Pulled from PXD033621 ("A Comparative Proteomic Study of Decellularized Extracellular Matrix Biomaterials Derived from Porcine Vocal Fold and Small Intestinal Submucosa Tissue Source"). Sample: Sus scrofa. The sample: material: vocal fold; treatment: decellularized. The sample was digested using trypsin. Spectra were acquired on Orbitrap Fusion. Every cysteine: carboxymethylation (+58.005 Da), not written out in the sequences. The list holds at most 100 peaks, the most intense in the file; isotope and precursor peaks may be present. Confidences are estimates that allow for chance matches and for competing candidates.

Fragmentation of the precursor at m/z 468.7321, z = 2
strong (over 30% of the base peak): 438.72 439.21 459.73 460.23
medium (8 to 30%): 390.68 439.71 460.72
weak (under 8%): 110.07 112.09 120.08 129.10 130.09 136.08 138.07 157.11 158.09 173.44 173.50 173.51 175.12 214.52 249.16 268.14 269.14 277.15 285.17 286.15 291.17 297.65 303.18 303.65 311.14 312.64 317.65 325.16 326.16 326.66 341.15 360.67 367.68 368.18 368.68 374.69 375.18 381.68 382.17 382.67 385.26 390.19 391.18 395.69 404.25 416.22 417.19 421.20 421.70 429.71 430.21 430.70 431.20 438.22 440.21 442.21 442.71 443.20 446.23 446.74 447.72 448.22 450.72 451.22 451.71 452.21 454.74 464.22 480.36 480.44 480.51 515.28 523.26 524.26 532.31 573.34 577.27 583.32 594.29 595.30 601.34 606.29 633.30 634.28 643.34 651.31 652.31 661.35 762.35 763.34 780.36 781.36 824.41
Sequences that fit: no confident match
Neutral mass: 935.450 Da